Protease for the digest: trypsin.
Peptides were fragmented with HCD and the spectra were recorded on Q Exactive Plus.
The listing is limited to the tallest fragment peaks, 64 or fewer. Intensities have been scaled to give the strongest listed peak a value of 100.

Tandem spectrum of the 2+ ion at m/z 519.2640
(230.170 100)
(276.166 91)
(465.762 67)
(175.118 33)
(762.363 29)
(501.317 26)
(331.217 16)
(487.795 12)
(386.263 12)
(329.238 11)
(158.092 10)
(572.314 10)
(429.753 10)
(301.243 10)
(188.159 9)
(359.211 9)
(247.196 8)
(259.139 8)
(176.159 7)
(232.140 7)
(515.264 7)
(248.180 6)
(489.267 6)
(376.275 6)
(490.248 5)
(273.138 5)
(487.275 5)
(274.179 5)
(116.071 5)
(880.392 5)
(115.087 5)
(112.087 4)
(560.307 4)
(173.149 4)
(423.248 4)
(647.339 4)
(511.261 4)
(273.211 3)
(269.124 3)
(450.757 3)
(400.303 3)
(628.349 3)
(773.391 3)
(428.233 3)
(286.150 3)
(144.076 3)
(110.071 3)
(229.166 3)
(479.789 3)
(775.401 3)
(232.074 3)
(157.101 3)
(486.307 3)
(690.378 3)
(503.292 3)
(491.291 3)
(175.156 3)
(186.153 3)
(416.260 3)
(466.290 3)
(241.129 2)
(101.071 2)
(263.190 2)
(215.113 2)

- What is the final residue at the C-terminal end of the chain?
  R, that is, arginine.

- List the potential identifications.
  [+229.1629]-VC[+57.0215]ASDTR, very high

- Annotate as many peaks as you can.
  112.087 -> immonium R-NH3 | 158.092 -> y1-NH3+ | 175.118 -> y1+ | 230.170 -> tag ion | 259.139 -> y2-NH3+ | 276.166 -> y2+ | 301.243 -> a1+ | 329.238 -> b1+ | 489.267 -> b2+ | 560.307 -> b3+ | 647.339 -> b4+ | 762.363 -> b5+

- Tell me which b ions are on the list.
  b1, b2, b3, b4 and b5.

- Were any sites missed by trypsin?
  Zero missed sites.

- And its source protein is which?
  PCI domain-containing protein 2 (Pcid2, Q8BFV2), residues 151 to 157.